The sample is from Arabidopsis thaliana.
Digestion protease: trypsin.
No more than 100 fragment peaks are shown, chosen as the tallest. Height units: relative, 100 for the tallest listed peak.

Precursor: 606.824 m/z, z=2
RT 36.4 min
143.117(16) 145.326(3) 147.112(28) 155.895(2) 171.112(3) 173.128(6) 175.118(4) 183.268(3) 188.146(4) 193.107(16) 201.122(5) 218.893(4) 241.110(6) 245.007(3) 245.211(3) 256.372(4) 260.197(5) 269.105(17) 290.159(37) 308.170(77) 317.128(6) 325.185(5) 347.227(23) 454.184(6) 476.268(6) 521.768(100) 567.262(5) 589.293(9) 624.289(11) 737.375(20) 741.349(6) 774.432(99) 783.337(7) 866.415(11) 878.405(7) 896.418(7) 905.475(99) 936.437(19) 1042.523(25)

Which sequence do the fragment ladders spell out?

Precursor: m/z 606.824; charge: 2+; neutral mass: 1211.633 Da.

y series, reading in from the C-terminus, initial value water plus a proton (19.018):
y1 147.112: +128.094 = K
y2 260.197: +113.085 = L/I
y3 347.227: +87.030 = S
y4 476.268: +129.041 = E
y ion 774.432: +298.164 = a stretch of undetermined residues
y ion 905.475: +131.043 = M
y ion 1042.523: +137.048 = H
Difference between MH+ and the last y ion: 170.12 = maybe A + V, or G + L/I; order not shown

Here is the b series, read from the N-terminus and starting from a proton (1.007):
b2 171.112: +170.105 = maybe A + V, or G + L/I; order not shown
b3 308.170: +137.058 = H
b ion 624.289: +316.119 = a stretch of undetermined residues
b ion 737.375: +113.086 = L/I
b ion 866.415: +129.040 = E
Gap between the last b ion and the whole peptide (MH+, less water): 328.22 = a stretch of undetermined residues

b 624.289 plus y 774.432 differs from the neutral mass plus two protons by 185.07 = maybe A + N, or G + Q; order not shown

So far the sequence reads [170.105 Da]HM[185.07 Da]LESLK, with masses in place of the unread parts. Read L as L or I.

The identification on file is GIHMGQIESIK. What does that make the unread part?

170.105 Da is GI, whose residues add up to 170.106.
185.07 Da is GQ, whose residues add up to 185.080.
Whole peptide: calculated 1211.633 Da, measured 1211.633.

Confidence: 99%
Peaks accounted for:
143.117,a2
147.112,y1
171.112,b2
173.128,internal SI-28
201.122,internal SI
241.110,internal HM-28
260.197,y2
269.105,internal HM
290.159,b3-18
308.170,b3
317.128,internal MGQ
347.227,y3
454.184,internal HMGQ
476.268,y4
521.768,y9^2
624.289,b6
737.375,b7
774.432,y7
866.415,b8
905.475,y8
1042.523,y9